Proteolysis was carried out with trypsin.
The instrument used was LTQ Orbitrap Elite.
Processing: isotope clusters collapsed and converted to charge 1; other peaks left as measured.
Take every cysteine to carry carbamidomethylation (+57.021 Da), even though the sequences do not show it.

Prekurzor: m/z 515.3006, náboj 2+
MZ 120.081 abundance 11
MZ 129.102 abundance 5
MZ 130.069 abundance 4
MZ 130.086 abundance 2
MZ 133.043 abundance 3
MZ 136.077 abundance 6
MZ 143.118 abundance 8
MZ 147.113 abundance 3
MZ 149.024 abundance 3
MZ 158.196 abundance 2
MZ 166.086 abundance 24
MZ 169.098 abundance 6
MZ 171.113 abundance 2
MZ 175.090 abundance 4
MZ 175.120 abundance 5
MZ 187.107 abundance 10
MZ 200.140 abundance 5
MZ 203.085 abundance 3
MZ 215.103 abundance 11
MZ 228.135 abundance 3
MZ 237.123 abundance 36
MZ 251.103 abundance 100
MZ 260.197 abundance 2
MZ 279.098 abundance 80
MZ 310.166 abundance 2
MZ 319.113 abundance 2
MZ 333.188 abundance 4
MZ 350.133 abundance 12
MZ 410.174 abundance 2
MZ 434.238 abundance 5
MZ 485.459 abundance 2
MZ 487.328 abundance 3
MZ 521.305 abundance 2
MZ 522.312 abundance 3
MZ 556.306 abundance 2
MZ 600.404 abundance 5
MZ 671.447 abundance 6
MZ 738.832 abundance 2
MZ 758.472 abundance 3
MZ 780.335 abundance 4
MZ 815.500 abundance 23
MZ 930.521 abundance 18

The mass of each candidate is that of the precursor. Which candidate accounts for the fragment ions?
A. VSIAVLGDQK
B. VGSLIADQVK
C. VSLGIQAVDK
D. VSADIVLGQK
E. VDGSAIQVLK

Choose E, VDGSAIQVLK.

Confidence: confident, 99%
Annotated peaks:
y1-H2O: 129.102
y1-NH3: 130.086
y1: 147.113
a2: 187.107
b2: 215.103
y2: 260.197
y4: 487.328
y5: 600.404
y6: 671.447
y7: 758.472
y8: 815.500
y9: 930.521